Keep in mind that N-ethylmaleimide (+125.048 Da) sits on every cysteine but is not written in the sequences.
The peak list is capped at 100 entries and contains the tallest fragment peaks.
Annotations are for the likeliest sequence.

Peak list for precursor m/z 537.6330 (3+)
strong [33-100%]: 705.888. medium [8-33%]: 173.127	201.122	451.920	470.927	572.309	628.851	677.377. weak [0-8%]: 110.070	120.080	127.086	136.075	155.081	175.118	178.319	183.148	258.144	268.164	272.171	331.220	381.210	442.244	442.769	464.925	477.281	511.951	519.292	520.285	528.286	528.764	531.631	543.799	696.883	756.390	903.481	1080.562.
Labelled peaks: 127.086 -> int GP-CO; 155.081 -> int GP; 173.127 -> a2+; 175.118 -> y1+; 201.122 -> b2+; 258.144 -> b3+; 268.164 -> int LGP; 331.220 -> y2+; 442.769 -> y7++; 451.920 -> y12+++; 470.927 -> y13+++; 531.631 -> precursor-H2O+++; 543.799 -> y9++; 572.309 -> y10++; 628.851 -> y11++; 677.377 -> y12++; 696.883 -> y13-H2O++; 705.888 -> y13++
Candidate peptides:
1. SLGPLGSDLLTPERR | 0.99
Molecular formula: C69H119N21O23 | Theoretical neutral mass: 1609.8788 Da | Precursor error: -1.0 ppm | Matched intensity: 86% | Backbone bonds with an ion: 8 of 14 | Protein's organism: Rhodotorula toruloides | Order not shown by the fragments: S1-L2, S7-D8, L9-E13

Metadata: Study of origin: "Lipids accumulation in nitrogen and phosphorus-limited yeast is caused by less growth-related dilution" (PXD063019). Organisms in this study: Yarrowia lipolytica and Rhodotorula toruloides. Conditions of this sample: strain: IFO0880; material: cells; method: label-free data-dependent acquisition, Orbitrap Fusion Lumos. The proteins underwent trypsin digestion. The data were collected using HCD fragmentation.